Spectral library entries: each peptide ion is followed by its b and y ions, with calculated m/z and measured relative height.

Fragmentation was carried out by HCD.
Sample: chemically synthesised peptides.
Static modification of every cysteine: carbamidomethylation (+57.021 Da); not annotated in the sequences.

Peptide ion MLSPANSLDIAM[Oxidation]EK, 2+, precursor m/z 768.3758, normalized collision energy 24
[245.132] 0.20 = b2
[276.155] 0.02 = y2
[332.164] 0.17 = b3
[423.191] 0.03 = y3
[494.228] 0.07 = y4
[500.254] 0.02 = b5
[602.798] 1.00 = y11^2
[607.312] 0.06 = y5
[646.314] 0.78 = y12^2
[701.329] 0.01 = b7
[702.856] 0.03 = y13^2
[722.339] 0.09 = y6
[835.423] 0.07 = y7
[922.455] 0.10 = y8
[929.440] 0.01 = b9
[1036.498] 0.11 = y9
[1042.524] 0.01 = b10
[1107.535] 0.05 = y10
[1204.588] 0.32 = y11
[1291.620] 0.18 = y12

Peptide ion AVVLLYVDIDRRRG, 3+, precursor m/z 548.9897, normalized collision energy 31
[171.113] 0.63 = b2
[232.140] 0.02 = y2
[270.181] 0.42 = b3
[272.675] 0.21 = y4^2
[383.265] 0.10 = b4
[386.730] 0.18 = y6^2
[388.242] 0.03 = y3
[444.244] 0.04 = y7^2
[493.778] 0.08 = y8^2
[496.349] 0.02 = b5
[544.343] 0.09 = y4
[575.310] 0.54 = y9^2
[631.852] 0.93 = y10^2
[659.370] 0.02 = y5
[688.394] 0.99 = y11^2
[707.414] 0.01 = b12^2
[737.928] 1.00 = y12^2
[787.462] 0.04 = y13^2

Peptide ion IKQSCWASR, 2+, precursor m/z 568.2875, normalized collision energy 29
[175.119] 0.04 = y1
[242.186] 0.22 = b2
[262.151] 0.04 = y2
[333.188] 0.05 = y3
[370.245] 0.13 = b3
[447.698] 0.01 = y7^2
[511.745] 0.56 = y8^2
[519.267] 0.05 = y4
[679.298] 0.09 = y5
[766.330] 0.43 = y6
[894.389] 1.00 = y7
[1022.484] 0.02 = y8

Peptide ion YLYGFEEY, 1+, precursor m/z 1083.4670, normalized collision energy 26
[182.081] 0.17 = y1
[277.155] 0.60 = b2
[311.124] 0.26 = y2
[440.166] 0.11 = y3
[440.218] 0.18 = b3
[587.235] 0.19 = y4
[644.308] 0.45 = b5
[773.350] 0.71 = b6
[807.320] 1.00 = y6
[902.393] 0.79 = b7